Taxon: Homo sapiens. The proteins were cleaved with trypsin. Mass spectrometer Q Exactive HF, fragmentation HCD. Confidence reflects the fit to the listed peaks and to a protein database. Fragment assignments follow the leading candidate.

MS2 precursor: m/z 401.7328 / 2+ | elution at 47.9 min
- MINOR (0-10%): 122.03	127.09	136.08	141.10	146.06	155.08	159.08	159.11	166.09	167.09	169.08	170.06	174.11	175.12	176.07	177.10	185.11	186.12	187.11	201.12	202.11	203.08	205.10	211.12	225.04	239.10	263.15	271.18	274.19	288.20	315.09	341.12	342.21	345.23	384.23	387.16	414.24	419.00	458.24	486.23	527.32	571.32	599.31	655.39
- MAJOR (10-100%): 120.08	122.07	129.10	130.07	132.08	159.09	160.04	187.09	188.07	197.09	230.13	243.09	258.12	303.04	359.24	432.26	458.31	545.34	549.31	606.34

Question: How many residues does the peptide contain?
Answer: Peptide length = 7 residues.

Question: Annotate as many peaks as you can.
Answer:
288.20,y(2)
359.24,y(3)
458.31,y(4)
545.34,y(5)
258.12,b(2)
271.18,y(2)-NH3
342.21,y(3)-NH3
230.13,a(2)
414.24,internal SVAR
159.09,immonium W

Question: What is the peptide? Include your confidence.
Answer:
1) AWSVARL: 0.95

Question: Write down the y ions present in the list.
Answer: y2, y3, y4 and y5.